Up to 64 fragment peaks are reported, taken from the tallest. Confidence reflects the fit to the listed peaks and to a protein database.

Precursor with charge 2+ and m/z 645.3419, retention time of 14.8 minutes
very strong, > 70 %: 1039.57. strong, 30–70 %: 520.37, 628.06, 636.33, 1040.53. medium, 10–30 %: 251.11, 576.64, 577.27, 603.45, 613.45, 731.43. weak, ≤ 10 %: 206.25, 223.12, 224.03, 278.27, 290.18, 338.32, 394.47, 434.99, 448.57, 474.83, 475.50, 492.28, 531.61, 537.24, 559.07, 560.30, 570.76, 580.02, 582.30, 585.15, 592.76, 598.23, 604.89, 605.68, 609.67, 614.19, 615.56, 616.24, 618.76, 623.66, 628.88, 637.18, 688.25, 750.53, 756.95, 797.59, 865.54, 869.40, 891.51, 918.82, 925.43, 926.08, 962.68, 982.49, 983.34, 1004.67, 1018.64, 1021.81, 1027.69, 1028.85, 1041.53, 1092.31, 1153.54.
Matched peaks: 223.12 -> a2, 251.11 -> b2, 290.18 -> b3-18, 338.32 -> y2, 520.37 -> y9^2+, 577.27 -> y10^2+, 603.45 -> y4, 636.33 -> precursor-18^2+, 731.43 -> y5, 925.43 -> y7, 982.49 -> y8, 983.34 -> y8 isotope, 1039.57 -> y9, 1040.53 -> y9 isotope
Rank 1: HIGGGHKQHYR [99%]
Formula: C56H84N22O14
Calculated mass: 1288.6537 Da
Error: +12.0 ppm
Explained intensity: 56%
Bonds covered: 7 of 10
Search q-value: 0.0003

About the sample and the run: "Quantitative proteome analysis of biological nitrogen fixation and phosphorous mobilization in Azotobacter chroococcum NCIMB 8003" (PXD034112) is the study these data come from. Label-free quantitative proteomics of the free-living diazotroph Azotobacter chroococcum grown under nitrogen-fixing (diazotrophic) and/or phosphorus-mobilizing conditions. Cells were sampled at matched growth and consumption rates to compare proteome changes between conditions. The dataset was later reanalysed to test how statistical methods affect functional enrichment. Sample details: organism: Azotobacter chroococcum; strain: NCIMB 8003; material: cells. Digestion of the proteins employed trypsin. Instrument: Orbitrap Fusion, CID. Low-resolution MS/MS; allow 0.5 m/z on fragment masses.